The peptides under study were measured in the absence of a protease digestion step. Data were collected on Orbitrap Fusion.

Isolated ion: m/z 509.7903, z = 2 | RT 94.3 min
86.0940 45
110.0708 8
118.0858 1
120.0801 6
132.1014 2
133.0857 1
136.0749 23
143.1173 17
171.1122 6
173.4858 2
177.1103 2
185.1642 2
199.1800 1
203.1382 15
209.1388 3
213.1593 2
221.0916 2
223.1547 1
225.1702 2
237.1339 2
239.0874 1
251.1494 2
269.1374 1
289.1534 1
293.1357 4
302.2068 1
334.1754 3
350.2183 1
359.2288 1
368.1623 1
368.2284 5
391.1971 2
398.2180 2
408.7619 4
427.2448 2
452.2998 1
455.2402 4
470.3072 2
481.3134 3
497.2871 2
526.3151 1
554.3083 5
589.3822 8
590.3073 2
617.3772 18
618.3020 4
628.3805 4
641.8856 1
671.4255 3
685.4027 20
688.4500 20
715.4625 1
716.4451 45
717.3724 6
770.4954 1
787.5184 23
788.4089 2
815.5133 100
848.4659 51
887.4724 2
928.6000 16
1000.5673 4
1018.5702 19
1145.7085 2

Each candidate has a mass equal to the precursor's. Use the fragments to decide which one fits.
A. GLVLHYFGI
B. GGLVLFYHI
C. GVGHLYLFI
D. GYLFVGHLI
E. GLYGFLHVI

E fits best. b and y ions matched in the spectrum: 4 for A, 2 for B, 2 for C, 5 for D and 11 for E.

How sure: 99%
Matched peaks:
- Imm-H, 110.0708
- Imm-F, 120.0801
- y1, 132.1014
- Imm-Y, 136.0749
- a2, 143.1173
- b2, 171.1122
- y2-H2O, 213.1593
- b3, 334.1754
- y3-H2O, 350.2183
- int YGF, 368.1623
- y3, 368.2284
- b4, 391.1971
- int FLH, 398.2180
- int GFLH, 455.2402
- y4, 481.3134
- int FLHV, 497.2871
- y5, 628.3805
- y6, 685.4027
- b7, 788.4089
- y7, 848.4659
- b8, 887.4724
- prec, 1018.5702